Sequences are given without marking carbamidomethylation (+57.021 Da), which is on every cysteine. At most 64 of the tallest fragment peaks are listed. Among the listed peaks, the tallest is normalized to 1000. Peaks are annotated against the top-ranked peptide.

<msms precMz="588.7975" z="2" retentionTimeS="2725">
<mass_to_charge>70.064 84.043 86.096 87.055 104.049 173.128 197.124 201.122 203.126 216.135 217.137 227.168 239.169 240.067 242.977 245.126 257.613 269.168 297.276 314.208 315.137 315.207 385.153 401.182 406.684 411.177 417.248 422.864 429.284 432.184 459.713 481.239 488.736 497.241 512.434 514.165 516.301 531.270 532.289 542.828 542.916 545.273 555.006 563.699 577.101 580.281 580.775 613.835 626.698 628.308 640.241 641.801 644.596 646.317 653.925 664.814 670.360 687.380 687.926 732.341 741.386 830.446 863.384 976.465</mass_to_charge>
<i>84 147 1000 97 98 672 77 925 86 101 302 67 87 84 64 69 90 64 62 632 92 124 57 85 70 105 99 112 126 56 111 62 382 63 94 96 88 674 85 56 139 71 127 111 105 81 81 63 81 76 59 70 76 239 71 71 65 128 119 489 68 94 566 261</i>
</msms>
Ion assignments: 531.270 y4, 732.341 y6, 863.384 y7, 976.465 y8, 488.736 y8++, 545.273 y9++, 201.122 b2, 314.208 b3, 646.317 b6, 628.308 b6-H2O, 173.128 a2, 580.281 precursor-NH3++, 70.064 imm. P, 84.043 imm. Q-NH3, 86.096 imm. L/I, 87.055 imm. N, 104.049 imm. M
Rank 1: SLIMSNPQMR
Confidence: very strong, 99%
Alternative assignments: none
PTMs: none | Chemical formula: C48H85N15O15S2 | Calculated mass: 1175.5791 Da | Matched intensity: 60% | Protein match: Ubiquilin-1 (L484_006581, W9S8S6) | Protein positions: 201-210 | Measured neutral mass: 1175.580 Da | Stretches of unproven order: S5-N6, P7-R10

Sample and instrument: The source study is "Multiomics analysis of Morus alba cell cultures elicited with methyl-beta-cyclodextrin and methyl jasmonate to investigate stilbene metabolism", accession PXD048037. This one is from Morus alba. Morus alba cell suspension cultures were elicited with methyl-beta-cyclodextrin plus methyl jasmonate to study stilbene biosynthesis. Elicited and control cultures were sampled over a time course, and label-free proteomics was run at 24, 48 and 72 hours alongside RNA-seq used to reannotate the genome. The sample: material: suspension culture cells; extract: total protein, phenol extraction, tryptic digest. Proteolysis: trypsin. Note that the data were acquired on 6550 iFunnel Q-TOF LC/MS with CID fragmentation.